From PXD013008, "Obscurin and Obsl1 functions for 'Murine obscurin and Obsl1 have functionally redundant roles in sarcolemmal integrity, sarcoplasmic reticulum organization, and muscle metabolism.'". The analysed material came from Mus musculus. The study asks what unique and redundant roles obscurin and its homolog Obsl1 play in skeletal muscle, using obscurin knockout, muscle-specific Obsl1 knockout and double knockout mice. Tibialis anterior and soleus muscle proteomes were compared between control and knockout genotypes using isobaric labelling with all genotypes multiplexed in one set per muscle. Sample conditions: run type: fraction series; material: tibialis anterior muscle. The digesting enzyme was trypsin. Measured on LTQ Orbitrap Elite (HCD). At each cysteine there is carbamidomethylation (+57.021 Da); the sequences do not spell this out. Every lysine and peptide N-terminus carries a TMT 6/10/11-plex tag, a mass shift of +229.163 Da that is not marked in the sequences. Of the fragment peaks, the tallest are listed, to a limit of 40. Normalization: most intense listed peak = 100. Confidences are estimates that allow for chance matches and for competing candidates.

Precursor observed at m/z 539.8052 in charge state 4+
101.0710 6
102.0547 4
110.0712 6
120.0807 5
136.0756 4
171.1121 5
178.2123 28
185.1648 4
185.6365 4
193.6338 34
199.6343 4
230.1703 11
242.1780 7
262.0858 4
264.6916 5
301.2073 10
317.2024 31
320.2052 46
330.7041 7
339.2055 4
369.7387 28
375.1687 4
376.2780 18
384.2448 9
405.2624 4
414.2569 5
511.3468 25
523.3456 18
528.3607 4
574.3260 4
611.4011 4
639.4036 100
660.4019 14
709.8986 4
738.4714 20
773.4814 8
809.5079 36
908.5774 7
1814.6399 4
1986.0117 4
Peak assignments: 376.2780 (y1); 523.3456 (y2); 660.4019 (y3); 330.7041 (y3++); 773.4814 (y4); 574.3260 (y7++); 317.2024 (b1); 414.2569 (b2); 375.1687 (int. INM[Oxidation]); 101.0710 (imm Q); 102.0547 (imm E); 110.0712 (imm H); 120.0807 (imm F); 230.1703 (intact tag)
Proposed sequence: SPPQEQINM[Oxidation]LLHFK
Probability correct: 99%
Close rivals: none found
Modified residues: oxidation on M9; Formula: C92[13C]8H160N22[15N]2O26S; Calculated mass: 2155.1865 Da; Error: +2.4 ppm; Intensity explained: 25%; Backbone bonds with an ion: 7 of 13; Protein: Ryanodine receptor 1 (Ryr1, E9PZQ0); Residues: 2001-2014; Protein's organism: Mus musculus